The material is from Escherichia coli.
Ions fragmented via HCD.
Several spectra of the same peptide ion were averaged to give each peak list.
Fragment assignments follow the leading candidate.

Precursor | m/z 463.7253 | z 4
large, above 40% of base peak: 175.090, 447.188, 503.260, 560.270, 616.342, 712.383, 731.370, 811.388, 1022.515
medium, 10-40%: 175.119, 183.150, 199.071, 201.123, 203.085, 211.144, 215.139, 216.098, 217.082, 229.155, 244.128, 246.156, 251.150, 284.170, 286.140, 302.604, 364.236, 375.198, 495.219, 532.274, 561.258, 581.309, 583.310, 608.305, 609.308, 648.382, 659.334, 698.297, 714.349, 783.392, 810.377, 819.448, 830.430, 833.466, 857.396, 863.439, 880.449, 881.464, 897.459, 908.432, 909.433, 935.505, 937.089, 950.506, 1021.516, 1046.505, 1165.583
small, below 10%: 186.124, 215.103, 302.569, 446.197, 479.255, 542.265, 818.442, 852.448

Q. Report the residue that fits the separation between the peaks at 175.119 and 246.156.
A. The two peaks differ by 71.037; this matches alanine (A), residue mass 71.037.

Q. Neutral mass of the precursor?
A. Taking the proton mass 1.00728 off the m/z and then multiplying by 4 gives 1850.872 Da.

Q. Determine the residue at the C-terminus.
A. R, arginine.

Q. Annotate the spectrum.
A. 175.119: y(1); 246.156: y(2); 375.198: y(3); 447.188: PSFD internal; 503.260: y(4); 560.270: PSFDI internal; 616.342: y(5); 659.334: PSFDIV internal; 714.349: y(6)-NH3; 731.370: y(6); 830.430: y(7); 1046.505: y(9)

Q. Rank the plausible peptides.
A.
1. M[Oxidation]PSFDIVSEVDLQEAR (confident)

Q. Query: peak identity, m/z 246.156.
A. m/z 246.156 corresponds to y(2), i.e. the last 2 residues (AR), charge 1+.